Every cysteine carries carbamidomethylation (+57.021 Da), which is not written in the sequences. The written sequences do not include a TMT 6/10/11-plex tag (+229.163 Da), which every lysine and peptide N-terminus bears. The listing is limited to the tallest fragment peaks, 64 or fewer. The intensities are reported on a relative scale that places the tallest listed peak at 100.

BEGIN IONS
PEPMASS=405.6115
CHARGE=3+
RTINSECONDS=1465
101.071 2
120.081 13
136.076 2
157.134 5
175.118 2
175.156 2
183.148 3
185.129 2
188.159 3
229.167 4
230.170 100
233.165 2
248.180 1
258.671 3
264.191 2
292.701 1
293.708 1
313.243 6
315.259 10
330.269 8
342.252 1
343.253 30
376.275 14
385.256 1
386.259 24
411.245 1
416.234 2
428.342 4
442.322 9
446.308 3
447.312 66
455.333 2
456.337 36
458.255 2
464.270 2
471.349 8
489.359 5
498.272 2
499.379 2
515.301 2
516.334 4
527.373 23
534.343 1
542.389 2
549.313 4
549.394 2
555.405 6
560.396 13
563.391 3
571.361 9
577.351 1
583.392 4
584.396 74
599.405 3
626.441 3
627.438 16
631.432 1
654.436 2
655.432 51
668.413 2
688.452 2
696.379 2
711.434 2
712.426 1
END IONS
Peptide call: LLAGALKA
Certainty: 0.99
PTMs: only the fixed ones
Chemical formula: C51[13C]8H105N11[15N]2O13
Bonds covered: 7 of 7
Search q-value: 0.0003
Source protein: Inositol-1-monophosphatase (suhB, A0A222EVK8)
Location: 266-273
Residues the ladder does not order: none
Annotation:
447.31  y2 +KA
560.40  y3 +L
631.43  y4 +A
688.45  y5 +G
343.25  b1 +L
456.34  b2 +L
527.37  b3 +A
584.40  b4 +G
655.43  b5 +A
563.39  b7++ +LK
542.39  y3-H2O
315.26  a1
428.34  a2
499.38  a3
627.44  a5
157.13  internal-LA-CO
185.13  internal-LA
471.35  internal-LK
599.41  internal-GALK
230.17  cleaved tag

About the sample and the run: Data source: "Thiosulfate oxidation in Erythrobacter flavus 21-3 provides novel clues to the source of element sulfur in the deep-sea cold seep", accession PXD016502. The sample under study is from Qipengyuania flava. Recorded for this sample: strain: 21-3; genome: CP032228; material: cells; genotype: wild type; medium: 2216E marine broth in artificial seawater. Proteolysis was carried out with trypsin. Instrument and fragmentation method: Q Exactive Plus, HCD.